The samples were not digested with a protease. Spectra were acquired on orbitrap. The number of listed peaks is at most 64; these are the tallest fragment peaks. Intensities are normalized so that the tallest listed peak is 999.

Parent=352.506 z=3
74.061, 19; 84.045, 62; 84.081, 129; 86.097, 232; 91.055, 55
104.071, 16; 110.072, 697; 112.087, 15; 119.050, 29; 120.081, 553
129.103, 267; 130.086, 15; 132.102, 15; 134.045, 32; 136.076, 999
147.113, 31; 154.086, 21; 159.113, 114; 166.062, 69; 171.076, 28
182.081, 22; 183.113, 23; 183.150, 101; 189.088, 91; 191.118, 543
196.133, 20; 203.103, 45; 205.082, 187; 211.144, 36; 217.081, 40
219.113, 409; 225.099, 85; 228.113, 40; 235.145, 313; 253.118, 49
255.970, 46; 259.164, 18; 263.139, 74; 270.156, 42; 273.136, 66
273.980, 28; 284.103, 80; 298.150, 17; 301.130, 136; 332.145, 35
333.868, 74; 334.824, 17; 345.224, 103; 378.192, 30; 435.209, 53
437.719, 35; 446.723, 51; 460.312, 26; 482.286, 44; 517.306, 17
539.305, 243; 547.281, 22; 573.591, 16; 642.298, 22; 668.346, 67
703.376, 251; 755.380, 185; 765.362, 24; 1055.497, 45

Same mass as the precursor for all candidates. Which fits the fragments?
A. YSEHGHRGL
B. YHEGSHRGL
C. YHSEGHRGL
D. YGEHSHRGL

Final answer: C, YHSEGHRGL. b and y ion matches: 6 for A, 7 for B, 10 for C and 4 for D.

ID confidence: confident
Ions assigned:
  132.102 y1
  345.224 y3
  482.286 y4
  539.305 y5
  270.156 y5++
  668.346 y6
  755.380 y7
  378.192 y7++
  446.723 y8++
  298.150 y8+++
  301.130 b2
  437.719 y8-H2O++
  273.136 a2
  1055.497 p
  189.088 int(SE-CO)
  217.081 int(SE)
  225.099 int(HS)
  84.045 immonium E-H2O
  86.097 immonium L/I
  110.072 immonium H
  112.087 immonium R-NH3
  136.076 immonium Y